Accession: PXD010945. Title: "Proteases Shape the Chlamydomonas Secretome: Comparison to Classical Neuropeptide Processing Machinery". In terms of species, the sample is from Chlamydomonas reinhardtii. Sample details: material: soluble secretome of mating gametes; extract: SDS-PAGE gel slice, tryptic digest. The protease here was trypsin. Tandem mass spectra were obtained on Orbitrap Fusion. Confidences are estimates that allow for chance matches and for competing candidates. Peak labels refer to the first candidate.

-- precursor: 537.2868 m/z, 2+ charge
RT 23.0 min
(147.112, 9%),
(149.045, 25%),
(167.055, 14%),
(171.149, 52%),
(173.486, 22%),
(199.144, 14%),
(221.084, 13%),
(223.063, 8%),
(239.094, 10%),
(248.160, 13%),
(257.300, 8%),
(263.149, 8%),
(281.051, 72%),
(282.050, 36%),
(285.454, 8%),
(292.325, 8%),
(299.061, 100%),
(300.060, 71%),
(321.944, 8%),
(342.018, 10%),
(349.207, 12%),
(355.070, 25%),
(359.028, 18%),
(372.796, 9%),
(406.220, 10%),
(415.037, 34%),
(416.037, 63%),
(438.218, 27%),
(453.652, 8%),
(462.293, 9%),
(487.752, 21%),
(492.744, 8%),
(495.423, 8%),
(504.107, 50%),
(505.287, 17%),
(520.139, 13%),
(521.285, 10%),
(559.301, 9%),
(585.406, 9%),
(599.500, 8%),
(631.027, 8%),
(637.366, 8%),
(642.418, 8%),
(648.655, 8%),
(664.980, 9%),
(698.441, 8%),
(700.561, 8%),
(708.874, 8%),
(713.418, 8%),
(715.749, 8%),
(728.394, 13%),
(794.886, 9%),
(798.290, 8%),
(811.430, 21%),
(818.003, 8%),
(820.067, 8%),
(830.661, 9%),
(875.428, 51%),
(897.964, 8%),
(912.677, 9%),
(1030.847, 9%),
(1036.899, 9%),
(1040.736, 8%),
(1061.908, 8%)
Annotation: y1 = 147.112; y2 = 248.160; y3 = 349.207; y4 = 462.293; y6 = 728.394; y7 = 875.428; y7^2+ = 438.218; y8^2+ = 487.752; b2 = 199.144; y7-CH4SO = 811.430; y7-CH4SO^2+ = 406.220; a2 = 171.149; prec-CH4SO^2+ = 505.287
Call: VVM[Oxidation]EHITTK (99%)
Mods: oxidation on M3
Formula: C46H80N12O15S
Precursor error: +0.3 ppm
Intensity explained: 24%
Bonds covered: 7 of 8
From protein: Dihydroorotase, mitochondrial (CHLRE_11g467550v5, A0A2K3D822)
Location: 216-224
Taxon: Chlamydomonas reinhardtii
Neutral mass: 1072.559 Da
Order taken from the database: E4-H5